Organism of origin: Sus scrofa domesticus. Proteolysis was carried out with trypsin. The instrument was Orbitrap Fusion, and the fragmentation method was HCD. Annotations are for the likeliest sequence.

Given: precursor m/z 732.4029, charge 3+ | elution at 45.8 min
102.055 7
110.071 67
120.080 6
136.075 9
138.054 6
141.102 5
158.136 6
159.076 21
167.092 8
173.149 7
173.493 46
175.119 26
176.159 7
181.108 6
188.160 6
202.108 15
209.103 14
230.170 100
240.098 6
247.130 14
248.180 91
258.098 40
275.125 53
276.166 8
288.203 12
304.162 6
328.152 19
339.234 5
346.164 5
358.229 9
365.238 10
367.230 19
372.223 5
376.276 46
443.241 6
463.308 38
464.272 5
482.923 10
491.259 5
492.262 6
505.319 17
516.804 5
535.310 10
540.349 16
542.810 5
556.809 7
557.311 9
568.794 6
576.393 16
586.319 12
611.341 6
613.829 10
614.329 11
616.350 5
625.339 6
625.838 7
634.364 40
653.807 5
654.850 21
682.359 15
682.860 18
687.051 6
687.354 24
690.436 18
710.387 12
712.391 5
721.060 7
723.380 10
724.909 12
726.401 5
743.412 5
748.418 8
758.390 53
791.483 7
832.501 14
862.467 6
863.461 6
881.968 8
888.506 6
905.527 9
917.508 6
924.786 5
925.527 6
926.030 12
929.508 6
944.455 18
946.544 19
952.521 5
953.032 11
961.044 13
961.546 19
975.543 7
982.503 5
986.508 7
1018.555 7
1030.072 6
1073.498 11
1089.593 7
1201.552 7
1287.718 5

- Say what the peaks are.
  230.170 (intact tag), 110.071 (Imm-H), 376.276 (y1), 634.364 (y3), 946.544 (y6), 367.230 (b1), 682.860 (b10²⁺ isotope), 505.319 (y2), 682.359 (b10²⁺), 832.501 (y5), 723.380 (b11-NH3²⁺), 557.311 (b3-H2O), 136.075 (Imm-Y), 102.055 (Imm-E), 625.838 (b9²⁺ isotope), 568.794 (b8²⁺), 625.339 (b9²⁺), 929.508 (y6-NH3), 616.350 (y3-H2O), 726.401 (prec-H2O³⁺), 1287.718 (y9), 339.234 (a1)

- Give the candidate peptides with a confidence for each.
  #1 [TMT6plex]-HHAAYVNNLNVVEEK[TMT6plex] 99%

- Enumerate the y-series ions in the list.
  y1, y2, y3, y5, y6 and y9.

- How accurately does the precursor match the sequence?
  We calculate m/z 732.4040, so the error is -1.4 ppm.

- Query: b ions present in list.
  b1, b8, b9 and b10.